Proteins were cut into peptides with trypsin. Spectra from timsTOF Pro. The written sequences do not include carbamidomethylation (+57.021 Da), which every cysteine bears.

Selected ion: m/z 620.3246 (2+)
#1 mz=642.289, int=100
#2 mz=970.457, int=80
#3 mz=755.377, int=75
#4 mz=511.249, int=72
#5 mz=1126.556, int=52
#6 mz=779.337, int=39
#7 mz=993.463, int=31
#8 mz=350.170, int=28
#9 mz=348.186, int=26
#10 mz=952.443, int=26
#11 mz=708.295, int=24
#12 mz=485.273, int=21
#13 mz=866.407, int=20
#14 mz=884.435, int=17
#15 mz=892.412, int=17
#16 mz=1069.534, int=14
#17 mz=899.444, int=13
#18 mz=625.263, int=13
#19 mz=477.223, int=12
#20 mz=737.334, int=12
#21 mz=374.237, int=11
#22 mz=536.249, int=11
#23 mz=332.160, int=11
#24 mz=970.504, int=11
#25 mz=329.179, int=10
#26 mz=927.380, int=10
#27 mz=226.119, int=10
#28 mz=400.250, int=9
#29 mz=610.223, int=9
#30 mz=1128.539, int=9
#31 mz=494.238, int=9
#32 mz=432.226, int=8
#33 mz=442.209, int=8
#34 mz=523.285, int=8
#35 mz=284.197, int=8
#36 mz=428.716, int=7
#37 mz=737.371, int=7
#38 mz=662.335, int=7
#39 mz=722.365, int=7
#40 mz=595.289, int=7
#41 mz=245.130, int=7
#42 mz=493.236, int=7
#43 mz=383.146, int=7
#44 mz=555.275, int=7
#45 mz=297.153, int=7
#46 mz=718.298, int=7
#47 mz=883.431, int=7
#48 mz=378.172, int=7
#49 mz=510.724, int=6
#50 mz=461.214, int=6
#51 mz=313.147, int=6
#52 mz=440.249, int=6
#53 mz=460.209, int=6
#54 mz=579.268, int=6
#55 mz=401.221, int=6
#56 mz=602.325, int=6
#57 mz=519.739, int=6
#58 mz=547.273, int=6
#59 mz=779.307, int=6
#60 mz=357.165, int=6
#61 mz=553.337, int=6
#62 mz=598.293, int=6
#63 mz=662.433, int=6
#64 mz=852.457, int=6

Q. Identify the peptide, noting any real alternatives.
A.
1) IGVSQLMYSNK [99%]

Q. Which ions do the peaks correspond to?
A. 642.289 y5, 970.457 y8, 755.377 y6, 511.249 y4, 1126.556 y10, 348.186 y3, 952.443 y8-H2O, 485.273 b5, 866.407 y7-NH3, 1069.534 y9, 625.263 y5-NH3, 477.223 y8-NH3++, 536.249 internal QLMY, 329.179 internal SQL, 737.371 y6-H2O, 245.130 internal LM, 493.236 y4-H2O, 555.275 y10-NH3++, 883.431 y7

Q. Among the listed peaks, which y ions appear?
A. y3, y4, y5, y6, y7, y8, y9 and y10.

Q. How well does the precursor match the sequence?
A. The calculated value is m/z 620.3237, and the resulting error is +1.4 ppm.

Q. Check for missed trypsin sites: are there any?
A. Zero missed sites.